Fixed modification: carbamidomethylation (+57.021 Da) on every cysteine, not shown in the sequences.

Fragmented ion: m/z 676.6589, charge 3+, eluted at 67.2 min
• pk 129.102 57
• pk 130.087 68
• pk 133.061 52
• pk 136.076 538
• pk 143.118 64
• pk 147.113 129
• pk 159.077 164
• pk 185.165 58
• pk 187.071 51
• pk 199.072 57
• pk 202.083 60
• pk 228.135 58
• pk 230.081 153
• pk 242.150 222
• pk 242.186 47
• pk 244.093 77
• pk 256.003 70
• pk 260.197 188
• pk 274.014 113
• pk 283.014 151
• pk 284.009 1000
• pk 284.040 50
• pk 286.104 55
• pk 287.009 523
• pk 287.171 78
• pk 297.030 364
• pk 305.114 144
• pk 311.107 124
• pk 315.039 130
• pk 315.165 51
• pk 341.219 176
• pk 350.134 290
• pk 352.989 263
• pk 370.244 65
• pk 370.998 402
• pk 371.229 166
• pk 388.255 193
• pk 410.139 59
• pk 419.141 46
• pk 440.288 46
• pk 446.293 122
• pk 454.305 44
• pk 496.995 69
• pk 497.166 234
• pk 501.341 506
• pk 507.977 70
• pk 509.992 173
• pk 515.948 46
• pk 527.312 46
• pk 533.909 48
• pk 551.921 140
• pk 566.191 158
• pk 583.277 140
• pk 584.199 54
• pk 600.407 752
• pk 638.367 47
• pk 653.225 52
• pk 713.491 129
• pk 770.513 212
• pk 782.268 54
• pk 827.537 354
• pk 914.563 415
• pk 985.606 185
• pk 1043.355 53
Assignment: DAYM[Oxidation]SSEDQASGGIVLQLK (high)
Formula: C85H138N22O33S
Monoisotopic mass: 2026.9517 Da
Share of listed intensity explained: 56%
Bond coverage: 14 of 18
Protein: Complement C1q and tumor necrosis factor-related protein 9A (C1QTNF9, P0C862)
Protein positions: 278-296
Protein's organism: Homo sapiens
Residues the ladder does not order: D1-A2, S6-Q9
Matched peaks:
• pk 129.102 57 <y1-H2O>
• pk 130.087 68 <y1-NH3>
• pk 133.061 52 <n/a>
• pk 136.076 538 <imm(Y)>
• pk 143.118 64 <n/a>
• pk 147.113 129 <y1>
• pk 159.077 164 <a2>
• pk 185.165 58 <n/a>
• pk 187.071 51 <b2>
• pk 199.072 57 <n/a>
• pk 202.083 60 <SGG internal>
• pk 228.135 58 <GGI internal>
• pk 230.081 153 <n/a>
• pk 242.150 222 <LQ internal>
• pk 242.186 47 <y2-H2O>
• pk 244.093 77 <DQ internal>
• pk 256.003 70 <n/a>
• pk 260.197 188 <y2>
• pk 274.014 113 <n/a>
• pk 283.014 151 <n/a>
• pk 284.009 1000 <n/a>
• pk 284.040 50 <n/a>
• pk 286.104 55 <n/a>
• pk 287.009 523 <n/a>
• pk 287.171 78 <n/a>
• pk 297.030 364 <n/a>
• pk 305.114 144 <n/a>
• pk 311.107 124 <YM[Oxidation] internal>
• pk 315.039 130 <n/a>
• pk 315.165 51 <SGGI internal>
• pk 341.219 176 <VLQ internal>
• pk 350.134 290 <b3>
• pk 352.989 263 <n/a>
• pk 370.244 65 <y3-H2O>
• pk 370.998 402 <n/a>
• pk 371.229 166 <y3-NH3>
• pk 388.255 193 <y3>
• pk 410.139 59 <n/a>
• pk 419.141 46 <SSED internal>
• pk 440.288 46 <n/a>
• pk 446.293 122 <n/a>
• pk 454.305 44 <IVLQ internal>
• pk 496.995 69 <n/a>
• pk 497.166 234 <b4>
• pk 501.341 506 <y4>
• pk 507.977 70 <n/a>
• pk 509.992 173 <n/a>
• pk 515.948 46 <n/a>
• pk 527.312 46 <n/a>
• pk 533.909 48 <n/a>
• pk 551.921 140 <n/a>
• pk 566.191 158 <b5-H2O>
• pk 583.277 140 <n/a>
• pk 584.199 54 <b5>
• pk 600.407 752 <y5>
• pk 638.367 47 <n/a>
• pk 653.225 52 <b6-H2O>
• pk 713.491 129 <y6>
• pk 770.513 212 <y7>
• pk 782.268 54 <b7-H2O>
• pk 827.537 354 <y8>
• pk 914.563 415 <y9>
• pk 985.606 185 <y10>
• pk 1043.355 53 <b9>

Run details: Sample source (organism): Homo sapiens. Enzyme: trypsin. Frag. method: HCD.